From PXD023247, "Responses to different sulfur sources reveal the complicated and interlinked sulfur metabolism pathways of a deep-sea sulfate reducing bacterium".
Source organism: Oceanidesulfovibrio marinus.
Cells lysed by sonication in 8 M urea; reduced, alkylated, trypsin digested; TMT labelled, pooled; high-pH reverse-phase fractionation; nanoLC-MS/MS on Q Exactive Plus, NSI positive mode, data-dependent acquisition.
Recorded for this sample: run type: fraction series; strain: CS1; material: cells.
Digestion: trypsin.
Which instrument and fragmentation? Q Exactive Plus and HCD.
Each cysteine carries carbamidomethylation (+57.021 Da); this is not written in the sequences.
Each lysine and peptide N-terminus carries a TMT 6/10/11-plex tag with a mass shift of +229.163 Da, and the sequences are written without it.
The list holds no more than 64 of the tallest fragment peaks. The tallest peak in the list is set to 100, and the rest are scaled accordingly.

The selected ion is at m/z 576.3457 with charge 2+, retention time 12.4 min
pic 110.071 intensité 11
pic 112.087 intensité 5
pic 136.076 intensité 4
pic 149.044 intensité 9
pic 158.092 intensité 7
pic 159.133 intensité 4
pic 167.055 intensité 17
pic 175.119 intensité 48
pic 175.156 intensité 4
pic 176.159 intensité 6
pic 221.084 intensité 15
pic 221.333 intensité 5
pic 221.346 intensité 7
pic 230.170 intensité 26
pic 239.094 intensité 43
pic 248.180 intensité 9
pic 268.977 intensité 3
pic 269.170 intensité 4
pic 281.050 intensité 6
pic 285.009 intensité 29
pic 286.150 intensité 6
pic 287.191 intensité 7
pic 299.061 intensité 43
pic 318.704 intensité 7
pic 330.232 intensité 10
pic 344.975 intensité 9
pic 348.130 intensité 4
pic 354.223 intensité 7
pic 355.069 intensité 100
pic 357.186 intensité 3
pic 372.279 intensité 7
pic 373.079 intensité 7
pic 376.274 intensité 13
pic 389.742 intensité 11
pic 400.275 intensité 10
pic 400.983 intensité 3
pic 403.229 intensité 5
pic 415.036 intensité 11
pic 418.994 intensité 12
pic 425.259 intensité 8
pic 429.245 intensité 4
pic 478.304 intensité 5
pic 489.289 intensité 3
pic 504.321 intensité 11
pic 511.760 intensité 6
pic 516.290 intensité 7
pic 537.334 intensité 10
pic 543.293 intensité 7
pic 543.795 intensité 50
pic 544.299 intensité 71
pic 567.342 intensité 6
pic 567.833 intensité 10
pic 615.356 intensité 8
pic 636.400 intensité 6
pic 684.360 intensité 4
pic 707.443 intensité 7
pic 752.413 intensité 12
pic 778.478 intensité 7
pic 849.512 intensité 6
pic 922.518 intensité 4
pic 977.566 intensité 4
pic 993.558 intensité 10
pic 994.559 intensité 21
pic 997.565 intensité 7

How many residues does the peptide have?
9 residues.

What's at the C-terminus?
It is arginine (R).

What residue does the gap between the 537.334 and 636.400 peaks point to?
The two peaks differ by 99.066; this matches valine (V), residue mass 99.068.

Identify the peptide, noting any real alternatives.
{"GLHVAAAQR": "near certain, 99%"}

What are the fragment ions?
y1 = 175.119, y5 = 516.290, y6 = 615.356, y7 = 752.413, b1 = 287.191, b2 = 400.275, b3 = 537.334, b4 = 636.400, b4²⁺ = 318.704, b5 = 707.443, b5²⁺ = 354.223, b6 = 778.478, b6²⁺ = 389.742, b7 = 849.512, b7²⁺ = 425.259, b8 = 977.566, b8²⁺ = 489.289, y1-NH3 = 158.092, y2-NH3 = 286.150, y3-NH3 = 357.186, a2 = 372.279, p-H2O²⁺ = 567.342, p-NH3²⁺ = 567.833, imm(H) = 110.071, imm(R-NH3) = 112.087, tag ion = 230.170

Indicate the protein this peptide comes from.
Leucine-binding protein domain-containing protein (E8L03_14930, A0ABX6NIV5), residues 248 to 256 (other genes whose proteins hold it: 1).

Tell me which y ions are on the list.
y1, y5, y6 and y7.

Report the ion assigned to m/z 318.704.
The signal at m/z 318.704 corresponds to b4²⁺, namely the first 4 residues (GLHV), charge 2+.